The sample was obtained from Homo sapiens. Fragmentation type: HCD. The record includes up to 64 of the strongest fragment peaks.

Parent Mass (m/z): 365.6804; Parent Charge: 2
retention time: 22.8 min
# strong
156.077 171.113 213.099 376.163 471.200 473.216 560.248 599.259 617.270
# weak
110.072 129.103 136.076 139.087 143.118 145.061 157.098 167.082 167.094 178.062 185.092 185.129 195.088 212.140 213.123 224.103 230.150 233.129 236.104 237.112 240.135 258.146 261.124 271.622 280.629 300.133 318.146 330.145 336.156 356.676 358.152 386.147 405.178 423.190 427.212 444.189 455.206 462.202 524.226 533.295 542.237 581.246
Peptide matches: {"LGSPYGH": "confident"}
Formula: C33H47N9O10
Calculated monoisotopic mass: 729.3446 Da
Cleavages seen: 6 of 6
Protein: Epithelial sodium channel subunit delta (SCNN1D, P51172)
Neutral mass: 729.346 Da
Residues whose order the peaks leave open: none
Assignments: H immonium = 110.072, Y immonium = 136.076, a2 = 143.118, internal-GS = 145.061, y1 = 156.077, internal-SP-CO = 157.098, internal-SP-H2O = 167.082, b2 = 171.113, internal-SP = 185.092, y2-H2O = 195.088, y2 = 213.099, a3 = 230.150, internal-PY-CO = 233.129, y4++ = 237.112, b3-H2O = 240.135, b3 = 258.146, internal-PY = 261.124, y5-H2O++ = 271.622, y5++ = 280.629, y6-H2O++ = 300.133, internal-PYG = 318.146, parent-H2O++ = 356.676, y3-H2O = 358.152, y3 = 376.163, internal-GSPY = 405.178, y4-H2O = 455.206, y4 = 473.216, y5-H2O = 542.237, y5 = 560.248, y6-H2O = 599.259, y6 = 617.270